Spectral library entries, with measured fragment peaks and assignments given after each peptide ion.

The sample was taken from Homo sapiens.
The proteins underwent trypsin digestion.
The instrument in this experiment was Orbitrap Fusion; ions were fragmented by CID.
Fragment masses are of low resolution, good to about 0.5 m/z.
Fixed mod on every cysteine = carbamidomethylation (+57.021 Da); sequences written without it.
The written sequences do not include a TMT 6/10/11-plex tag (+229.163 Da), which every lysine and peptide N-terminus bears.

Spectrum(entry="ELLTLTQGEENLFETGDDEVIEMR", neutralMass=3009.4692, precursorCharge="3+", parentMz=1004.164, mzs=[306.1, 435.2, 548.2, 585.3, 647.3, 686.3, 729.4, 777.1, 786.1, 787.0, 799.5, 800.5, 859.3, 860.1, 891.5, 900.6, 924.3, 965.7, 970.7, 974.8, 977.6, 983.4, 984.3, 986.5, 991.0, 992.7, 994.0, 1028.7, 1052.2, 1063.4, 1064.3, 1109.9, 1164.6, 1165.6, 1173.9, 1182.5, 1183.2, 1214.0, 1214.7, 1223.0, 1223.8, 1232.5, 1275.4, 1279.7, 1280.4, 1289.0, 1290.0, 1293.6, 1294.6, 1343.8, 1344.8, 1353.1, 1353.9, 1368.7, 1401.2, 1419.1, 1422.7, 1440.6, 1441.7, 1457.8, 1570.8, 1572.0, 1717.9, 1718.9], intensities=[9, 41, 23, 8, 11, 11, 8, 17, 100, 10, 24, 7, 18, 19, 9, 10, 13, 14, 12, 27, 15, 7, 6, 8, 7, 10, 7, 13, 7, 39, 16, 6, 39, 20, 11, 7, 14, 10, 10, 8, 15, 65, 8, 9, 15, 100, 10, 24, 9, 8, 18, 12, 33, 10, 6, 22, 8, 18, 13, 7, 20, 17, 8, 9], ann=["y2", "y3", "y4", "b3", "y5 or y11++", "b4", "b11++", "b12-H2O++ or y13++", "b12++", "", "b5", "b5 iso1", "b13++", "", "y7", "b6", "b14++", "b15-H2O++", "", "b15++", "", "", "", "", "", "", "b16-H2O++", "b7", "", "y9", "y9 iso1", "", "y10", "y10 iso1", "", "b19++", "", "y21++", "b9", "b20-H2O++", "", "b20++", "", "b21-H2O++", "", "b21++", "", "y11", "y11 iso1", "b10", "", "b22++", "", "", "", "b23++", "", "y12", "y12 iso1", "b11", "b12", "b12 iso1", "b13", "b13 iso1"])
Certainty: near certain

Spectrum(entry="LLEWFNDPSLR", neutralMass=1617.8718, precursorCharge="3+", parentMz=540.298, mzs=[175.1, 187.0, 230.1, 236.7, 262.0, 351.2, 375.2, 377.2, 386.2, 401.2, 416.3, 424.7, 425.4, 427.8, 428.5, 436.4, 437.2, 445.9, 448.2, 450.8, 456.5, 459.8, 472.3, 473.3, 486.5, 492.5, 509.2, 516.9, 517.9, 528.7, 531.1, 534.4, 563.1, 565.6, 566.4, 573.8, 574.4, 575.9, 585.3, 586.4, 587.3, 588.3, 617.2, 623.0, 635.1, 654.3, 684.4, 685.6, 700.7, 701.4, 702.5, 703.7, 705.3, 714.0, 753.4, 764.4, 771.5, 772.6, 831.4, 848.7, 918.5, 919.4, 1147.7, 1148.5], intensities=[4, 3, 7, 15, 9, 18, 3, 16, 33, 8, 25, 28, 7, 4, 3, 4, 10, 37, 6, 9, 7, 99, 65, 15, 3, 14, 14, 30, 26, 25, 3, 18, 6, 8, 3, 4, 48, 3, 46, 10, 61, 14, 6, 6, 9, 3, 19, 4, 4, 100, 21, 3, 6, 7, 3, 4, 99, 16, 11, 17, 24, 6, 8, 3], ann=["y1", "", "", "y4++", "", "y6++", "y3", "", "", "", "", "y7++", "", "", "", "", "", "", "", "b5-H2O++", "", "b5++", "y4", "y4 iso1", "", "", "", "b6++", "", "", "", "parent-H2O+++", "", "", "", "", "b7++", "", "b3", "b3 iso1", "y5", "y5 iso1", "", "b8++", "", "", "y6-NH3", "y6-NH3 iso1", "", "y6", "y6 iso1", "", "", "b10-H2O++", "b4-H2O", "", "b4", "b4 iso1", "y7-NH3", "", "b5", "b5 iso1", "b7", "b7 iso1"])
Certainty: near certain

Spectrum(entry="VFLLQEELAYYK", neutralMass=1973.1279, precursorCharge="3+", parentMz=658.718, mzs=[376.1, 377.1, 528.4, 539.4, 540.4, 543.9, 544.7, 545.4, 587.1, 593.4, 601.7, 603.4, 627.9, 636.3, 637.2, 643.9, 644.9, 647.2, 648.6, 650.3, 673.3, 674.2, 702.4, 703.5, 704.4, 716.6, 717.6, 718.3, 719.1, 773.4, 774.5, 777.5, 786.2, 799.8, 800.5, 821.4, 830.5, 1088.6, 1089.6, 1272.9], intensities=[20, 6, 1, 35, 9, 1, 5, 7, 3, 1, 35, 1, 1, 3, 100, 1, 2, 1, 1, 2, 4, 2, 26, 11, 2, 2, 2, 25, 42, 7, 3, 2, 1, 10, 23, 1, 1, 2, 1, 2], ann=["y1", "y1 iso1", "", "y2", "y2 iso1", "", "b7++", "", "", "", "b8++", "", "", "", "b9++ or y8++", "", "", "", "", "", "", "", "y3 or b4", "", "", "", "", "b10++", "", "y4", "y4 iso1", "", "", "b11++", "", "", "", "b7", "b7 iso1", ""])
Certainty: near certain

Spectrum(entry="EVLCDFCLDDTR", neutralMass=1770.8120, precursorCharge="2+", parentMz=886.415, mzs=[276.2, 331.3, 359.3, 391.2, 430.3, 457.4, 458.2, 571.3, 572.1, 573.3, 574.3, 672.3, 673.4, 674.5, 729.4, 731.4, 779.3, 788.5, 814.6, 840.8, 841.5, 842.5, 846.5, 855.1, 859.5, 864.4, 865.2, 866.1, 868.6, 874.4, 877.5, 913.6, 926.4, 927.9, 930.6, 984.7, 993.6, 1041.4, 1043.6, 1098.6, 1099.7, 1100.8, 1153.6, 1198.5, 1199.2, 1199.8, 1200.9, 1201.7, 1255.8, 1266.8, 1314.7, 1315.6, 1381.7, 1413.8, 1414.8, 1496.7, 1498.1, 1542.8, 1596.8, 1597.8, 1613.9, 1614.8, 1615.8, 1616.9], intensities=[21, 7, 22, 7, 5, 3, 18, 9, 3, 71, 8, 15, 100, 8, 11, 4, 3, 7, 5, 6, 4, 17, 57, 5, 9, 7, 3, 5, 4, 3, 18, 13, 47, 4, 14, 11, 8, 3, 6, 4, 85, 38, 6, 5, 3, 69, 5, 17, 4, 5, 24, 3, 24, 25, 3, 85, 4, 7, 3, 8, 12, 18, 8, 5], ann=["y2", "a1", "b1", "y3", "a2", "", "b2", "b3", "b3 iso1", "", "", "", "", "", "", "b4", "y6", "", "", "", "", "", "b5", "", "", "", "", "", "", "", "parent-H2O++", "", "y7", "", "", "", "b6", "y8", "", "", "", "", "b7", "", "", "", "", "y9", "", "b8", "y10", "y10 iso1", "b9", "y11", "y11 iso1", "b10", "", "", "", "b11", "", "", "", ""])
Certainty: near certain